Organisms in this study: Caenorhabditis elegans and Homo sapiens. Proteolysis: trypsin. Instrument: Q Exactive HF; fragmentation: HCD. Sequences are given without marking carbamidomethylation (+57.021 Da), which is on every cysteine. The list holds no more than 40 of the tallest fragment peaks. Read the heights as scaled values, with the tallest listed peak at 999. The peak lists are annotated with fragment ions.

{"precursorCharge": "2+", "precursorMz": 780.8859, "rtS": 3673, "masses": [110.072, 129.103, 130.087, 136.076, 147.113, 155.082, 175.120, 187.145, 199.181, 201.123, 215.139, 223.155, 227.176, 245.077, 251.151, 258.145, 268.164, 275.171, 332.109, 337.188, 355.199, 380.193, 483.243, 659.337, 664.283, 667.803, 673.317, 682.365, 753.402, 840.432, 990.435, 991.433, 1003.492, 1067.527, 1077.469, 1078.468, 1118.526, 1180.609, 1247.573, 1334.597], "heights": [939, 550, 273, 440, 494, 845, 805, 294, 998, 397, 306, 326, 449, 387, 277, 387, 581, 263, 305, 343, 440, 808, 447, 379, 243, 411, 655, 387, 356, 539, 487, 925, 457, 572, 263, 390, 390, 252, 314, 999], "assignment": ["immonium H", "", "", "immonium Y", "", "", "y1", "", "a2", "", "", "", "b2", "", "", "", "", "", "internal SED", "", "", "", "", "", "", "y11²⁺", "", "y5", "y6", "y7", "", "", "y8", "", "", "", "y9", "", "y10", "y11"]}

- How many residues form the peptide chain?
  It has 13 residues.

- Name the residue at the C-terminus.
  Arginine, R.

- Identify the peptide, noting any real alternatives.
  #1 ILSEDYSAHQIER	99%